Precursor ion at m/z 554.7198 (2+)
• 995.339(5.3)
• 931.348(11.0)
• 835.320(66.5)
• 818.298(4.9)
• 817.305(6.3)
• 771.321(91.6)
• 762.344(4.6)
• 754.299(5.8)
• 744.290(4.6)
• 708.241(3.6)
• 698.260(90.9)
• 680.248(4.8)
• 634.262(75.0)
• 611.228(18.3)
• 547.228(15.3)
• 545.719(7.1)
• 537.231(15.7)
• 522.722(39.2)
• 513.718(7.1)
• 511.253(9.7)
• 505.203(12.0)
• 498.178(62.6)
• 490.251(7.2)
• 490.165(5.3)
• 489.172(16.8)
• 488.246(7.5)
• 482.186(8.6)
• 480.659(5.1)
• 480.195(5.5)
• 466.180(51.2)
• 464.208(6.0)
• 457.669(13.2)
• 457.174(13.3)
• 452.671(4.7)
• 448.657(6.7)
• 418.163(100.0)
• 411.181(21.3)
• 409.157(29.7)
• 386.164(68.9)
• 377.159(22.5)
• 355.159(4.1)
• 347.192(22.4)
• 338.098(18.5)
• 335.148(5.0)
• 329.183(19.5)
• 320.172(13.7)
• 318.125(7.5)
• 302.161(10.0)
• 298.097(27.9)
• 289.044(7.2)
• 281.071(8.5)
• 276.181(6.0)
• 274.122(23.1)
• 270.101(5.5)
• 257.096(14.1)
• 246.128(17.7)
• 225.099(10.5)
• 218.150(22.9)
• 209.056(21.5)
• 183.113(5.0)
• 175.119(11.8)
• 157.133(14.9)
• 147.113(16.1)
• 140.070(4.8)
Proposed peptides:
1. LC[Carbamidomethyl]HSEM[Oxidation]C[Carbamidomethyl]R (prob. 99%)
Modified residues: carbamidomethylation on C2, oxidation on M6 and carbamidomethylation on C7; Formula: C41H69N15O15S3; Theoretical neutral mass: 1107.4260 Da; Error: -0.8 ppm; Intensity explained: 71%; Backbone bonds with an ion: 7 of 7; Protein: Complement C3 (C3, P01027); Position in protein: 1505-1512; Neutral mass: 1107.425 Da; Order taken from the database: none
Interpreted peaks: 175.119 (y1); 335.148 (y2); 482.186 (y3); 611.228 (y4); 698.260 (y5); 835.320 (y6); 418.163 (y6++); 498.178 (y7++); 274.122 (b2); 411.181 (b3); 318.125 (y2-NH3); 547.228 (y4-CH4SO); 634.262 (y5-CH4SO); 680.248 (y5-H2O); 771.321 (y6-CH4SO); 817.305 (y6-H2O); 818.298 (y6-NH3); 386.164 (y6-CH4SO++); 409.157 (y6-H2O++); 931.348 (y7-CH4SO); 466.180 (y7-CH4SO++); 489.172 (y7-H2O++); 246.128 (a2); 522.722 (prec-CH4SO++); 545.719 (prec-H2O++); 225.099 (int. HS); 270.101 (int. C[Carbamidomethyl]H-CO); 298.097 (int. C[Carbamidomethyl]H)

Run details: This sample is of Mus musculus origin. Conditions of this sample: genotype: wild type; material: platelet releasate; treatment: thrombin 0.5 U/ml; time: 5 min; sex: male. For digestion, trypsin was used. Which instrument and fragmentation? Q Exactive HF and HCD.